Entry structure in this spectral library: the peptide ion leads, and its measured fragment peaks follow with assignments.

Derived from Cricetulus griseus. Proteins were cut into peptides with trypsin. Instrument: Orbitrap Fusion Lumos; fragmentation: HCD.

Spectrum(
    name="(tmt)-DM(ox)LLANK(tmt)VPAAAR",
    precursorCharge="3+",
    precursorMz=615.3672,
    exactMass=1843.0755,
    data={158.09: (2, "y1-NH3"), 175.12: (12, "y1"), 178.26: 5, 230.17: (19, "whole tag"), 240.13: 3, 248.18: 11, 273.21: 3, 300.17: (2, "y3-NH3"), 311.17: 2, 317.20: (8, "a1"), 345.20: (8, "b1"), 376.28: 2, 428.23: (4, "b2-CH4SO"), 468.26: (4, "y5-NH3"), 485.28: (14, "y5"), 487.31: 3, 492.23: (2, "b2"), 528.33: (2, "y8++"), 532.98: 2, 541.32: (6, "b3-CH4SO"), 551.99: 5, 563.85: (5, "y9++"), 570.67: 12, 580.02: 2, 584.35: (3, "y6"), 584.88: 5, 588.03: 2, 588.36: 2, 590.85: 6, 593.70: 6, 594.03: (100, "prec-CH4SO+++"), 598.88: 15, 605.32: (3, "b3"), 610.36: 4, 620.39: (4, "y10++"), 630.87: (5, "b7++"), 634.41: 5, 647.40: 3, 648.41: 13, 654.40: (6, "b4-CH4SO"), 675.91: 2, 676.93: (5, "y11++"), 680.41: (2, "b8++"), 683.41: 2, 718.45: 12, 725.44: (3, "b5-CH4SO"), 732.45: 4, 767.97: 5, 775.97: 6, 802.97: 2, 803.48: 4, 811.48: 13, 811.99: 16, 813.49: 28, 839.48: (2, "b6-CH4SO"), 845.48: 2, 856.51: 3, 1055.65: (3, "y8"), 1126.69: (4, "y9"), 1463.83: 3, 1465.84: 3, 1467.84: 3, 1469.85: 2, 1471.85: 5}
)
Reliability: confident

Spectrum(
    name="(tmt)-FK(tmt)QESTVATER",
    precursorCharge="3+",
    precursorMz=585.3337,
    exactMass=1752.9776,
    data={158.09: (9, "y1-NH3"), 175.12: (64, "y1"), 178.26: 9, 188.16: 6, 230.17: (66, "whole tag"), 231.10: (6, "TE internal"), 248.18: 11, 269.12: 7, 287.14: (7, "y2-NH3"), 304.16: (6, "y2"), 349.24: (8, "a1"), 353.76: 10, 367.75: (12, "b2++"), 376.28: 6, 377.24: (12, "b1"), 388.18: (7, "y3-NH3"), 417.78: 11, 431.78: (10, "b3++"), 476.25: (11, "y4"), 482.31: 17, 496.30: (25, "b4++"), 525.82: 7, 539.82: (23, "b5++"), 568.33: 10, 570.66: 15, 575.32: (9, "y5"), 576.35: 24, 579.33: (12, "prec-H2O+++"), 581.34: (17, "b6-H2O++"), 589.84: 6, 590.34: (68, "b6++"), 625.88: 20, 630.87: (9, "b7-H2O++"), 639.88: (45, "b7++"), 675.40: (43, "b8++"), 676.36: (10, "y6"), 689.38: (21, "y10++"), 716.91: (15, "b9-H2O++"), 725.92: (8, "b9++"), 762.92: 24, 763.40: (30, "y7"), 777.42: 6, 777.93: 6, 778.42: 9, 789.92: 9, 790.43: 13, 791.43: 14, 798.43: 47, 798.93: 65, 799.43: 71, 800.44: 100, 837.48: 5, 892.44: (15, "y8"), 1012.56: 7, 1020.50: (18, "y9"), 1223.64: 5, 1370.70: 6, 1422.72: 5, 1427.73: 5, 1437.73: 17, 1439.73: 18, 1441.73: 18, 1443.75: 19, 1445.75: 31}
)
Reliability: confident